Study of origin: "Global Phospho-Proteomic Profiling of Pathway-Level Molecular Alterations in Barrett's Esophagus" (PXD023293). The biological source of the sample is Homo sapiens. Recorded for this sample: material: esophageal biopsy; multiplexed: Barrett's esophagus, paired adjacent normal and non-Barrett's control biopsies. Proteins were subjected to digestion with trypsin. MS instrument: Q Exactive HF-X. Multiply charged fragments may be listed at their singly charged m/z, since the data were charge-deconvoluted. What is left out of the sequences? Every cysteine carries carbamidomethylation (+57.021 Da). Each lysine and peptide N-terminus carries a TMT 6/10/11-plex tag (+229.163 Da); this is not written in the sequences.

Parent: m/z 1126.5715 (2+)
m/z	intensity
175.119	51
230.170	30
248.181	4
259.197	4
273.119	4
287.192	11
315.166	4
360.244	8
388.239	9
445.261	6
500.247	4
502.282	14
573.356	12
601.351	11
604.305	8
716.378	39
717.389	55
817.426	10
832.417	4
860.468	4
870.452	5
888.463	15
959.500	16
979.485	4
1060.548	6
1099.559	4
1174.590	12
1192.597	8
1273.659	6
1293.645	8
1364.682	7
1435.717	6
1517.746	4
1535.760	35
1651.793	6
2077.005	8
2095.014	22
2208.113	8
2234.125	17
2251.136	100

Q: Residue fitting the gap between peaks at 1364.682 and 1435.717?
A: Between the peaks lies a gap of 71.035, matching alanine (A), for which the residue mass is 71.037.

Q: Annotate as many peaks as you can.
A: 175.119 is y(1), 230.170 is cleaved tag, 259.197 is a(1), 273.119 is y(2)-NH3, 287.192 is b(1), 315.166 is ISN internal, 360.244 is a(2), 388.239 is b(2), 445.261 is b(3), 500.247 is y(4)-NH3, 502.282 is b(4), 573.356 is a(5), 601.351 is b(5), 604.305 is y(5), 716.378 is b(6), 717.389 is y(6), 817.426 is b(7), 832.417 is y(7), 860.468 is a(8), 870.452 is b(8)-H2O, 888.463 is b(8), 959.500 is b(9), 979.485 is y(8), 1060.548 is b(10), 1099.559 is b(11)-H2O, 1174.590 is b(12), 1192.597 is y(11), 1273.659 is b(13), 1293.645 is y(12), 1364.682 is y(13), 1435.717 is y(14), 1517.746 is b(15)-H2O, 1535.760 is b(15), 1651.793 is y(16)

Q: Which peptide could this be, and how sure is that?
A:
* GTGGVDTAATGGVFDISNLDR: very high, 99%